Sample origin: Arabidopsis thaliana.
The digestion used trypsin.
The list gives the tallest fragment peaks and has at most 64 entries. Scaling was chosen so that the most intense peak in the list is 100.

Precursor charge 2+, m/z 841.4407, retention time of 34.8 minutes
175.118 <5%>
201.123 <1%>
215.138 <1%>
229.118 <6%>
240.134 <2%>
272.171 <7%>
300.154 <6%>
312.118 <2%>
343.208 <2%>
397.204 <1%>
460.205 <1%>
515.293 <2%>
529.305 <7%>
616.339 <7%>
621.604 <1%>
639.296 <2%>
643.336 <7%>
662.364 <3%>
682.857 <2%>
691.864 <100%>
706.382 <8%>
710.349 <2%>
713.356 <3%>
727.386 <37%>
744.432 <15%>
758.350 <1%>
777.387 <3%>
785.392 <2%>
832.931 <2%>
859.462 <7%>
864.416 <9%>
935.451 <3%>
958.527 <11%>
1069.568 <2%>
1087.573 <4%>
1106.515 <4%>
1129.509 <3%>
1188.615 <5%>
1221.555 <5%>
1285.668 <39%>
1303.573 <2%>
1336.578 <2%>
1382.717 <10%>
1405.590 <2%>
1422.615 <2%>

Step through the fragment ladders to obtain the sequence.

Precursor m/z = 841.4407, charge = 2+, neutral mass = 1680.867 Da.

y ions, from the C-terminus, starting at water plus a proton (19.018):
y1 175.118: +156.100 = R
y(n) 529.305: +354.187 = a gap, left open
y(n) 616.339: +87.034 = S
y(n) 744.432: +128.093 = K
y(n) 859.462: +115.030 = D
y(n) 958.527: +99.065 = V
y(n) 1087.573: +129.046 = E
y(n) 1188.615: +101.042 = T
y(n) 1285.668: +97.053 = P
y(n) 1382.717: +97.049 = P
Difference between MH+ and the last y ion: 299.16 = tentatively L/I + W, order unknown

The b ions, taken from the N-terminus, build up from a proton (1.007):
b2 229.118: +228.111 = tentatively D + L/I, or E + V, or M + P, order unknown
b3 300.154: +71.036 = A
b4 397.204: +97.050 = P

So far the sequence reads [228.111 Da]APPTEVDKS[354.187 Da]R, with masses in place of the unread parts.

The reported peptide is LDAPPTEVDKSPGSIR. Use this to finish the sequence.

228.111 = LD (calculated 228.111)
354.187 = PGSI (calculated 354.190)
Peptide mass: 1680.868 Da (calculated).

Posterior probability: 99%
Ions assigned: 691.864 -> y13^2 | 1285.668 -> y12 | 727.386 -> y14^2 | 744.432 -> y7 | 958.527 -> y9 | 1382.717 -> y13 | 616.339 -> y6 | 859.462 -> y8 | 529.305 -> y5 | 643.336 -> y12^2 | 300.154 -> b3 | 229.118 -> b2 | 1188.615 -> y11 | 175.118 -> y1 | 1087.573 -> y10 | 682.857 -> y13-H2O^2 | 832.931 -> p-NH3^2 | 639.296 -> internal PPTEVD | 1069.568 -> y10-H2O | 397.204 -> b4 | 201.123 -> a2